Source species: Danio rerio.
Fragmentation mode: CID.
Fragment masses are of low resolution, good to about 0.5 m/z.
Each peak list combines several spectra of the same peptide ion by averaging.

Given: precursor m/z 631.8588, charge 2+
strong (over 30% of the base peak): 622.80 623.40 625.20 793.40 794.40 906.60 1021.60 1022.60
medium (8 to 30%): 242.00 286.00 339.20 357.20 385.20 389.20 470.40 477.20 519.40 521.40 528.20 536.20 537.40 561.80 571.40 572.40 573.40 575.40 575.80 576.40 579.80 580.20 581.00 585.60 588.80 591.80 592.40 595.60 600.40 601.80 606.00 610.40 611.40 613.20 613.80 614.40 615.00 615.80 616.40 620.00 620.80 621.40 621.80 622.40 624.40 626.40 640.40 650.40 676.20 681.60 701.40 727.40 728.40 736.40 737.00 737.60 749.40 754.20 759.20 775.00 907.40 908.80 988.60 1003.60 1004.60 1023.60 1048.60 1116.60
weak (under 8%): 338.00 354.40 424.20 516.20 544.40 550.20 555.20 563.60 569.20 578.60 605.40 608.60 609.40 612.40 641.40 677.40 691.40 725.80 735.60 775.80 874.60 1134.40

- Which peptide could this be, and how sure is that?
  LKDLGLSFNQK
Estimated confidence: 99%

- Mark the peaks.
  1021.60 [y9]; 623.40 [y5]; 793.40 [y7]; 1022.60 [y9 13C]; 906.60 [y8]; 622.80 [precursor-18^2]; 794.40 [y7 13C]; 624.40 [y5 13C]; 470.40 [b4]; 640.40 [b6]; 907.40 [y8 13C]; 357.20 [b3]; 736.40 [y6]; 536.20 [y4]; 389.20 [y3]; 575.40 [y10^2]; 339.20 [b3-18]; 988.60 [b9]; 727.40 [b7]; 1116.60 [b10]; 1003.60 [y9-18]; 874.60 [b8]; 605.40 [y5-18]; 641.40 [b6 13C]